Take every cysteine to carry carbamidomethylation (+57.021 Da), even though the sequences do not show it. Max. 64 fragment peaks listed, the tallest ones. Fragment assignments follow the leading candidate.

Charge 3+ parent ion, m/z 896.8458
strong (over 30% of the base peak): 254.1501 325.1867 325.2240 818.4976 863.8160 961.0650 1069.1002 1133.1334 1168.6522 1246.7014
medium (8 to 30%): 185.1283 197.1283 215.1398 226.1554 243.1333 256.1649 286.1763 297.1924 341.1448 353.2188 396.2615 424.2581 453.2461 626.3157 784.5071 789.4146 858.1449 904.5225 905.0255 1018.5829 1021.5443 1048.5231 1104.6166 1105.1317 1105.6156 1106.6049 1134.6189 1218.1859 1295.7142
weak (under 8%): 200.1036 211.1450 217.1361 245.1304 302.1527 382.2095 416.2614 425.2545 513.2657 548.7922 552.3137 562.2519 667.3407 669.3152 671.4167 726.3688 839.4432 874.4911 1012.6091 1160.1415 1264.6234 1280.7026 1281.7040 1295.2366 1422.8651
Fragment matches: 185.1283 -> int(LA); 197.1283 -> b2+; 200.1036 -> int(AGA); 215.1398 -> int(TL); 226.1554 -> a3+; 254.1501 -> b3+; 256.1649 -> int(LAA); 325.1867 -> int(PGVA); 325.2240 -> a4+; 353.2188 -> b4+; 382.2095 -> int(PGVAG); 396.2615 -> a5+; 416.2614 -> y4+; 424.2581 -> b5+; 453.2461 -> int(PGVAGA); 552.3137 -> b7+; 671.4167 -> y7+; 784.5071 -> y8+; 789.4146 -> b17++; 818.4976 -> y16++; 863.8160 -> y27+++; 904.5225 -> y18++; 905.0255 -> y18++ M+1; 961.0650 -> y19++; 1012.6091 -> y10+; 1018.5829 -> y20++; 1069.1002 -> y21++; 1104.6166 -> y22++; 1133.1334 -> y23++; 1160.1415 -> y24-NH3++; 1168.6522 -> y24++; 1218.1859 -> y25++; 1246.7014 -> y26++; 1422.8651 -> y14+
Top hit: VPGVAGATDLGDGRPTLVLDLAALGLAR - good, 90%
Molecular formula: C118H202N34O37 | Calculated monoisotopic mass: 2687.4970 Da | Precursor mass error: +6.9 ppm | Share of listed intensity explained: 77% | Cleavages seen: 17 of 27 | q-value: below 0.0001 | From protein: histidine kinase (MXAN_6964, Q1CWZ4) | Neutral mass: 2687.516 Da

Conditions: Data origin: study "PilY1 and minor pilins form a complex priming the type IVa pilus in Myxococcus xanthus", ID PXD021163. The sample was sourced from Myxococcus xanthus DK 1622. Sample details: strain: DK1622 derivative. The protein sample was treated with trypsin for digestion. MS instrument: Q Exactive.